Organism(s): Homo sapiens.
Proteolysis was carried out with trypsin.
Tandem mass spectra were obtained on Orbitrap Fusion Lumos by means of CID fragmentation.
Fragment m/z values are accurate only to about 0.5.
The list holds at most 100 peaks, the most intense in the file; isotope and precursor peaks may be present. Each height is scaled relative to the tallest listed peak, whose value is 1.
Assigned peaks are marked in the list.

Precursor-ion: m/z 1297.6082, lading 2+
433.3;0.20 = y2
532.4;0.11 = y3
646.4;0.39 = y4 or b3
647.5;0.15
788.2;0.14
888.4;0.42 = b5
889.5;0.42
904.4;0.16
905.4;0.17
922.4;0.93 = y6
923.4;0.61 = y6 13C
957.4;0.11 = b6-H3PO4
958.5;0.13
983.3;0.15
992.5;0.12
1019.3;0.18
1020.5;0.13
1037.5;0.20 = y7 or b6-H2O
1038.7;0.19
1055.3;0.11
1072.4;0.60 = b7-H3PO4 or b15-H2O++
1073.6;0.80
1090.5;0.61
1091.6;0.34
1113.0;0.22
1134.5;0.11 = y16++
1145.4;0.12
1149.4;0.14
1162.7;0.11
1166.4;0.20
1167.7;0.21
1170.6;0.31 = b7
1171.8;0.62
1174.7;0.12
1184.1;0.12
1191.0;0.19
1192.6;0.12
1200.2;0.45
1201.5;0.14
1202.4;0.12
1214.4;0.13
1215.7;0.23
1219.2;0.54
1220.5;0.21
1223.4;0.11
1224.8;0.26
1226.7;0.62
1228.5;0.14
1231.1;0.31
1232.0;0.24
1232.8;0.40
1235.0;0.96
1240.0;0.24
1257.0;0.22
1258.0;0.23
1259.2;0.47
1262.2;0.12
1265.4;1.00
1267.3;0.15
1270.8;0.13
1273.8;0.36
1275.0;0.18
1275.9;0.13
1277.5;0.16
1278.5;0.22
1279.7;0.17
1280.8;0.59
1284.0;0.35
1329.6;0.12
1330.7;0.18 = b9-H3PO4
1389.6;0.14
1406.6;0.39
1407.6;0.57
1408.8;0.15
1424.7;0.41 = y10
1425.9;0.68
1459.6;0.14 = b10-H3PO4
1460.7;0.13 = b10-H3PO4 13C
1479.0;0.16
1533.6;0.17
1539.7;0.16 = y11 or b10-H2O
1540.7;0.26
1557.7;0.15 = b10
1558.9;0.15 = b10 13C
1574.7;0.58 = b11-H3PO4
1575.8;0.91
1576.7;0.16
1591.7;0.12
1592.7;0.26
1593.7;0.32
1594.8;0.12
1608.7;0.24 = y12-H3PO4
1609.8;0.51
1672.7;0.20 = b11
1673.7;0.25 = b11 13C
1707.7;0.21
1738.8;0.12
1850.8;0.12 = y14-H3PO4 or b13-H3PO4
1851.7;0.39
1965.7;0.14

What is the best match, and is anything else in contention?
1. (tmt)-PYRIES(ph)DEEEDFENVGK(tmt) (prob. 0.99)